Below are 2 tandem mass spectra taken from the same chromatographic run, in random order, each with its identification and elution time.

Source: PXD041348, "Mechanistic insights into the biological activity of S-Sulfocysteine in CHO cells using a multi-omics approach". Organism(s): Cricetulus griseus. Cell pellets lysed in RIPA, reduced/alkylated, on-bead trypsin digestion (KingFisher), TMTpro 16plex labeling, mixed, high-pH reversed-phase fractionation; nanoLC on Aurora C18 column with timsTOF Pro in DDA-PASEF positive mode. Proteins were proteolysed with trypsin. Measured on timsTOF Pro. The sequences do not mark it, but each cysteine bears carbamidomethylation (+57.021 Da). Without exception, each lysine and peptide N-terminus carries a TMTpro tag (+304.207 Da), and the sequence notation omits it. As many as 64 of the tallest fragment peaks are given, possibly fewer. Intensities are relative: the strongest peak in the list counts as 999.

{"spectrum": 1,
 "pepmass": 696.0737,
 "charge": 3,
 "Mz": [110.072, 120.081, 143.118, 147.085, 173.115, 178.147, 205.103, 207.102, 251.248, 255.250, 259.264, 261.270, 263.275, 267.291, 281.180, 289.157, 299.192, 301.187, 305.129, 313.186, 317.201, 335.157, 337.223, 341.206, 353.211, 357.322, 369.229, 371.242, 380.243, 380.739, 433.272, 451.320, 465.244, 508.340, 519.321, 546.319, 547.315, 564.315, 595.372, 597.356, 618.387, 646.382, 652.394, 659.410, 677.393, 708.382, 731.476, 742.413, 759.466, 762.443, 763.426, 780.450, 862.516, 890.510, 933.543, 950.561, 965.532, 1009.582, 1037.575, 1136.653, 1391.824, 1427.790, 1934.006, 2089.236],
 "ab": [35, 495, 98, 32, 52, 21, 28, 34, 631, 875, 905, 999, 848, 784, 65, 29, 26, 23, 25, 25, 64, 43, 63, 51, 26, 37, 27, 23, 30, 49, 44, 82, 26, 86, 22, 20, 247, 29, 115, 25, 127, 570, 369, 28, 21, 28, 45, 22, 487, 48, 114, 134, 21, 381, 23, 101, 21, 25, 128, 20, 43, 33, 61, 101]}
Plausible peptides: {"QNVIMFVGLQGSGK": 0.99}
Peak identities: 451.32 y_1, 508.34 y_2, 595.37 y_3, 652.39 y_4, 780.45 y_5, 950.56 y_7, 433.27 b_1, 547.32 b_2, 646.38 b_3, 759.47 b_4, 890.51 b_5, 1037.58 b_6, 1136.65 b_7, 762.44 y_5-H2O, 763.43 y_5-NH3, 519.32 a_2, 618.39 a_3, 731.48 a_4, 862.52 a_5, 1009.58 a_6, 120.08 imm F
RT: 132.6 min

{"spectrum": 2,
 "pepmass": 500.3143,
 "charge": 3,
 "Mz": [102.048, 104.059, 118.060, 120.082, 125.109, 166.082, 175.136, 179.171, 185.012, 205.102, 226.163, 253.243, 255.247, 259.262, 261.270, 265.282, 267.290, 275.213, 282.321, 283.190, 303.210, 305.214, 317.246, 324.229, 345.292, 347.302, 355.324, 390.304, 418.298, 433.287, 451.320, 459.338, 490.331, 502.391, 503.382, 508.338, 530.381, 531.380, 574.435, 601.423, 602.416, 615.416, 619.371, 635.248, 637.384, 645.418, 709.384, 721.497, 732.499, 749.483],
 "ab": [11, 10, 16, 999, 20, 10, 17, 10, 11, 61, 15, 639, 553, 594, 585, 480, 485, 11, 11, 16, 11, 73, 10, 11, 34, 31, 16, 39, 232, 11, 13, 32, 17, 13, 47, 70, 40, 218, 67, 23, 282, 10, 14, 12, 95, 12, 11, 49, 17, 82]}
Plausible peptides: {"LLAFLEGK": 0.90}
Peak identities: 451.32 y_1, 226.16 y_1²⁺, 508.34 y_2, 637.38 y_3, 418.30 b_1, 531.38 b_2, 602.42 b_3, 749.48 b_4, 490.33 y_2-H2O, 619.37 y_3-H2O, 390.30 a_1, 503.38 a_2, 120.08 imm F, 305.21 whole tag
RT: 161.9 min